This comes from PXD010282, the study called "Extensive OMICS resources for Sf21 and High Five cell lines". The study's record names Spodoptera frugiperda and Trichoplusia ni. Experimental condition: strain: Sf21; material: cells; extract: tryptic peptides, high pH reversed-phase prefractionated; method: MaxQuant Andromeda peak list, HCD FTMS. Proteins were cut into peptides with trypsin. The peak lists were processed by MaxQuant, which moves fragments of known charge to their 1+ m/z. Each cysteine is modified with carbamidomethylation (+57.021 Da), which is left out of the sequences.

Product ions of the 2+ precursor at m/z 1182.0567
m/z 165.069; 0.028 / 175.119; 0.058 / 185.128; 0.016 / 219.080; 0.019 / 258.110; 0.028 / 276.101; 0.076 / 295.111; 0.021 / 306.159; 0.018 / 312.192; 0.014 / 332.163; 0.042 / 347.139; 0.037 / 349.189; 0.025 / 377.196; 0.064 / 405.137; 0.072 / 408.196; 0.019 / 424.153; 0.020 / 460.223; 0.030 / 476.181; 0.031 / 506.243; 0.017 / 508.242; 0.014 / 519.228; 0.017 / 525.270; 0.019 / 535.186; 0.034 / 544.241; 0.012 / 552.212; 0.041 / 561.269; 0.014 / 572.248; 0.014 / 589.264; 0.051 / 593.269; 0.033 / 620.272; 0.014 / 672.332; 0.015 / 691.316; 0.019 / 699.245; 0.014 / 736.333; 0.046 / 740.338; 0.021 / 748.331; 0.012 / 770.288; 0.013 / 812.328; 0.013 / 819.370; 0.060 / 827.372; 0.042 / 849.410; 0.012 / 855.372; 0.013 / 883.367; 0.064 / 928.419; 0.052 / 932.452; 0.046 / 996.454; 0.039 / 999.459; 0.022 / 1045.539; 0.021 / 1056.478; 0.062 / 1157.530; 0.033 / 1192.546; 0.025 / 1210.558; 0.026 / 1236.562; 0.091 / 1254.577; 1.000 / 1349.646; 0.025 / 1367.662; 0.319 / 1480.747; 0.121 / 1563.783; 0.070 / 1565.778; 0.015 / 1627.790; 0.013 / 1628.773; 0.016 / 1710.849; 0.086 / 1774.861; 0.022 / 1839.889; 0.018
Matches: {"LAM[Oxidation]QEFM[Oxidation]ILPTGATSFSEAMR": "very strong"}
Calculated mass: 2362.1007 Da; Share of listed intensity explained: 88%; Bond coverage: 19 of 20; Neutral mass: 2362.099 Da
Annotation:
y12	1254.577
y13	1367.662
y14	1480.747
y12-H2O	1236.562
y16-CH4SO	1710.849
M[Oxidation]Q internal	276.101
y15-CH4SO	1563.783
y3	377.196
b7	883.367
y10	1056.478
b7-CH4SO	819.370
y1	175.119
y8	928.419
b5	589.264
b8-CH4SO	932.452
b6	736.333
b3	332.163
y7	827.372
M[Oxidation]QEF internal	552.212
b8	996.454
AM[Oxidation]Q internal	347.139
y11	1157.530
y5	593.269
AM[Oxidation]QE internal	476.181
b4	460.223
QE internal	258.110
y13-H2O	1349.646
y9	999.459
y16	1774.861
FM[Oxidation] internal	295.111
y6	740.338
b9-CH4SO	1045.539
EFM[Oxidation] internal	424.153
FM[Oxidation]I internal	408.196
AM[Oxidation] internal	219.080
b5-CH4SO	525.270
y2	306.159
y17-CH4SO	1839.889
y4	506.243
b2	185.128
b6-CH4SO	672.332
a5	561.269
LPT internal	312.192
a7	855.372
y15	1627.790